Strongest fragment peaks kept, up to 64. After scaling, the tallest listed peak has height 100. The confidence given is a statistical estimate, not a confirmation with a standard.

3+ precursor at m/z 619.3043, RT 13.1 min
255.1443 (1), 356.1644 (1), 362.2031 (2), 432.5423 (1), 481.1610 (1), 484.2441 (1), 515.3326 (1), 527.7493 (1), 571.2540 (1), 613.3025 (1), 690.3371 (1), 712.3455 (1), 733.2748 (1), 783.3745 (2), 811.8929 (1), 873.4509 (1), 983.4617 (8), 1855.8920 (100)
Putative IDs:
  RARPEEEDAPSAGGAAGSK: 90%
Mods: none; Formula: C74H122N26O30; Theoretical neutral mass: 1854.8820 Da; Precursor mass error: +4.9 ppm; Bond coverage: 6 of 18; Protein's organism: Caulobacter vibrioides; Order taken from the database: R1-D8, P10-G14, S18-K19
Assigned peaks:
255.1443 1 none
356.1644 1 none
362.2031 2 y4
432.5423 1 none
481.1610 1 none
484.2441 1 none
515.3326 1 none
527.7493 1 b9++
571.2540 1 none
613.3025 1 precursor-H2O+++
690.3371 1 none
712.3455 1 b14++
733.2748 1 none
783.3745 2 b16++
811.8929 1 b17++
873.4509 1 y11
983.4617 8 b8
1855.8920 100 precursor

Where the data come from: The sample originates from Caulobacter vibrioides NA1000. The sample: strain: NA1000; material: whole cells. Peptides were produced with trypsin as the protease. Recorded on timsTOF Pro.